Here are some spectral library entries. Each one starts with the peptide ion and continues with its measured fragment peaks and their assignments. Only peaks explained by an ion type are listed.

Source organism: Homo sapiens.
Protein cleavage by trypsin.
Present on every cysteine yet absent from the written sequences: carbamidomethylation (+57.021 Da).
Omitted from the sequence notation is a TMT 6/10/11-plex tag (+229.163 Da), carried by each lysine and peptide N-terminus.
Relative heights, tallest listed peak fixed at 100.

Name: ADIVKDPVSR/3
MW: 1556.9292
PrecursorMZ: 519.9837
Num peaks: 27
112.087 3 imm. R-NH3
158.093 5 y1-NH3
169.134 8 PV-CO internal
175.119 21 y1
197.129 5 PV internal
230.170 20 tag ion
244.141 1 y2-H2O
245.124 7 y2-NH3
262.151 3 y2
273.212 3 a1
284.161 2 PVS internal
301.210 4 b1
344.195 1 y3-NH3
416.234 24 b2
440.262 6 y4-H2O
458.272 100 y4
473.292 6 KD internal
529.318 13 b3
573.295 1 y5
599.362 2 b7 2+
628.387 6 b4
629.369 1 y9 2+
648.900 2 b8 2+
685.444 7 DIVK internal
985.645 5 b5
1100.672 56 b6
1142.710 2 y8
Certainty: 0.99

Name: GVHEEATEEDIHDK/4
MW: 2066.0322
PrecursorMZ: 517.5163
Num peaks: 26
102.055 15 imm. E
110.072 100 imm. H
203.102 3 TE-CO internal
213.087 3 TE-H2O internal
230.170 32 tag ion
231.097 11 TE internal
241.082 3 EE-H2O internal
251.150 3 IH internal
253.094 3 HD internal
259.094 4 EE internal
262.163 4 b3 2+
287.191 11 b1
314.686 8 y3 2+
326.684 3 b4 2+
358.265 14 a2
376.276 33 y1
386.260 36 b2
391.205 7 b5 2+
468.239 2 b7-H2O 2+
475.165 2 TEED internal
491.303 34 y2
495.323 7 a3
523.320 22 b3
628.361 17 y3
652.355 2 b4
781.398 2 b5
Certainty: 0.99